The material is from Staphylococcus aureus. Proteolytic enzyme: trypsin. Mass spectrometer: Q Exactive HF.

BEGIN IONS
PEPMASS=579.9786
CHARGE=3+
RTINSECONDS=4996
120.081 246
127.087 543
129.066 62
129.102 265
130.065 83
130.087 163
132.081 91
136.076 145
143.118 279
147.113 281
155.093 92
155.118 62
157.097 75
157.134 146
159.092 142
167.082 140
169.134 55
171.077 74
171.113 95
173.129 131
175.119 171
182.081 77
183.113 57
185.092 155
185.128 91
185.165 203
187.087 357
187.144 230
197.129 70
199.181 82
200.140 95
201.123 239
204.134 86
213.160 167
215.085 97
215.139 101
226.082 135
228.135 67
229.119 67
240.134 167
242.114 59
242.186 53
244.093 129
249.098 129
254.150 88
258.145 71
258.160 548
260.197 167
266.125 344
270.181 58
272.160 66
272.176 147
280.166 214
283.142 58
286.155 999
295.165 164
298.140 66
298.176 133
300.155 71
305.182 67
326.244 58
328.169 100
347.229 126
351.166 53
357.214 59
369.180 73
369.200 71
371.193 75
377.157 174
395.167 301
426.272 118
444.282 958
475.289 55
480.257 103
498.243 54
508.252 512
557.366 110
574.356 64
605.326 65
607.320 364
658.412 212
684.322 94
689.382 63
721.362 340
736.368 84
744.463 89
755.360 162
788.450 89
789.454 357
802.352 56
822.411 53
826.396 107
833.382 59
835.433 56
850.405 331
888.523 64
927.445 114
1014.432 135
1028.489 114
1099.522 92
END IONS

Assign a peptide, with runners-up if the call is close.
HQELVNEVMTLPSIK (0.99)

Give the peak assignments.
m/z 129.102: y1-H2O
m/z 130.087: y1-NH3
m/z 147.113: y1
m/z 242.186: y2-H2O
m/z 249.098: b2-NH3
m/z 260.197: y2
m/z 266.125: b2
m/z 270.181: y5-H2O^2
m/z 280.166: LPS-H2O internal
m/z 298.176: LPS internal
m/z 347.229: y3
m/z 371.193: QEL internal
m/z 377.157: b3-H2O
m/z 395.167: b3
m/z 426.272: y4-H2O
m/z 444.282: y4
m/z 480.257: a4
m/z 508.252: b4
m/z 557.366: y5
m/z 607.320: b5
m/z 658.412: y6
m/z 721.362: b6
m/z 789.454: y7
m/z 822.411: a7
m/z 833.382: b7-NH3
m/z 850.405: b7
m/z 888.523: y8
Probably mixed in: VLLVMGGSLGSK [z=2] - b2 213.160, b3 326.244, y7 605.326, y8 736.368, y9 835.433